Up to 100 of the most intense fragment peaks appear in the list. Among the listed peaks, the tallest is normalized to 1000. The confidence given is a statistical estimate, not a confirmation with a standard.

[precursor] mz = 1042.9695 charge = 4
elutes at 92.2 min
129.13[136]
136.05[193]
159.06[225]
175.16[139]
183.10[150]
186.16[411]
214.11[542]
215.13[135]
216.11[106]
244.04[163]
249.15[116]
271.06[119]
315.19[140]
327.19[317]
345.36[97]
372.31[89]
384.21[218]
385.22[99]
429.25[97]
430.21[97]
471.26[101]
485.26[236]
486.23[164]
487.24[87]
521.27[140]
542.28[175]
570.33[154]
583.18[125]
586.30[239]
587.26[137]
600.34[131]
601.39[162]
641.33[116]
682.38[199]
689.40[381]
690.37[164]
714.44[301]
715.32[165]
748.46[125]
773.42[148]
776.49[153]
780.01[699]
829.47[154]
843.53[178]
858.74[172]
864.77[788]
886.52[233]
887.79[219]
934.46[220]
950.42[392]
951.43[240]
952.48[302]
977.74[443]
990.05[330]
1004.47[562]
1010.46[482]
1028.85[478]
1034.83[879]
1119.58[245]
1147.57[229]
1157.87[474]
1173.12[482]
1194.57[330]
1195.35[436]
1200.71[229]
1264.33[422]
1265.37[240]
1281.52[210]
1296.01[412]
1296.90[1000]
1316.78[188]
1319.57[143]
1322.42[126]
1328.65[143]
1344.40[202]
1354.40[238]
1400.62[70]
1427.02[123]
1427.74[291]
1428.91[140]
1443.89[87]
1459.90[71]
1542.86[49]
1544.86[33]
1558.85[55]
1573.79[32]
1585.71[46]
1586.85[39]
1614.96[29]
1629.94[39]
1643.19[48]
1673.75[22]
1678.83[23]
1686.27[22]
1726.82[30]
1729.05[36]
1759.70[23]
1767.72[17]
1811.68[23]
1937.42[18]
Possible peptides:
  NVLGWQDANSTEFDPTTSHPVVVDMPEHNPGQM[Oxidation]GGTMR as its M+1 isotope: 40%
  NVLGWQDAN[Deamidated]STEFDPTTSHPVVVDMPEHNPGQM[Oxidation]GGTMR: 30%
  NVLGWQ[Deamidated]DANSTEFDPTTSHPVVVDMPEHNPGQM[Oxidation]GGTMR: 10%
Taxon: Homo sapiens | Neutral mass: 4167.849 Da (M+1 peak)
Ion assignments for the first candidate: 159.06 Imm-W | 175.16 y1 | 186.16 a2 | 214.11 b2 | 327.19 b3 | 384.21 b4 | 521.27 y5 | 542.28 a5 | 570.33 b5 | 601.39 y11 2+ | 714.44 y13 2+ | 780.01 y14 2+ | 864.77 y24 3+ | 950.42 y9 | 951.43 y9 isotope | 1028.85 y28 3+ | 1034.83 y19 2+ | 1157.87 y32 3+ | 1281.52 y35 3+ | 1296.01 y24 2+ | 1296.90 b24-H2O 2+ | 1427.02 y26 2+ | 1427.74 y13 | 1428.91 y13 isotope | 1558.85 y14 | 1585.71 y29 2+ | 1643.19 y30 2+ | 1673.75 y15 | 1726.82 y32-H2O 2+

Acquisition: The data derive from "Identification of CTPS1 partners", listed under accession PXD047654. Sample source (organism): Homo sapiens. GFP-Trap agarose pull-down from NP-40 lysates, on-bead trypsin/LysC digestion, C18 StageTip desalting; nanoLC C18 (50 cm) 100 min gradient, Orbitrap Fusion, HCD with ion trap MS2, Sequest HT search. Experimental condition: strain: HEK293T; material: cells; extract: GFP-Trap immunoprecipitate, on-bead tryptic digest. The digesting enzyme was trypsin. Spectra were recorded on Orbitrap Fusion using HCD fragmentation. MS2 resolution: low (0.5 m/z tolerance).